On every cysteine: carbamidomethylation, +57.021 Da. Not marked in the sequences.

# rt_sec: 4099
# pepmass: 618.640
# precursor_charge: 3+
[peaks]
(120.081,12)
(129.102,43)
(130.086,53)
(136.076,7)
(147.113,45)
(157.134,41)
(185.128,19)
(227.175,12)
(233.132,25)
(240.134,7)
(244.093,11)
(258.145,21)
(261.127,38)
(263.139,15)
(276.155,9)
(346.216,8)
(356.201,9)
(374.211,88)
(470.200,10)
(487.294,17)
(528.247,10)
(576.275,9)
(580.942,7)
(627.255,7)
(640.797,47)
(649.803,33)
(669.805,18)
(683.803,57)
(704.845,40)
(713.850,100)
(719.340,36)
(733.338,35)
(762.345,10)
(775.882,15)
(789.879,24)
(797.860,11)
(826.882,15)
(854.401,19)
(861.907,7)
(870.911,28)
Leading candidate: LAQDPFPLYPGEVLEK with a calcium ion in place of two protons (+37.947 Da); the site is not settled (prob. 0.40)
Precursor neutral mass: 1852.898 Da
Ion assignments:
120.081 → F immonium
129.102 → y1-H2O
130.086 → y1-NH3
136.076 → Y immonium
147.113 → y1
157.134 → a2
185.128 → b2
244.093 → internal QD
258.145 → y2-H2O
276.155 → y2
580.942 → y15^3
704.845 → y12-H2O^2
713.850 → y12^2
826.882 → y14-NH3^2
861.907 → y15-H2O^2
870.911 → y15^2

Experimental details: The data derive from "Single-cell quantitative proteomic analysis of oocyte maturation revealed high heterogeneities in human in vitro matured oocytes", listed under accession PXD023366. Sampled organism(s): Homo sapiens. Sample details: material: oocyte (single cell); time: metaphase II; treatment: in vivo maturation. Proteolysis: trypsin. Peptides were fragmented with HCD and the spectra were recorded on Q Exactive HF.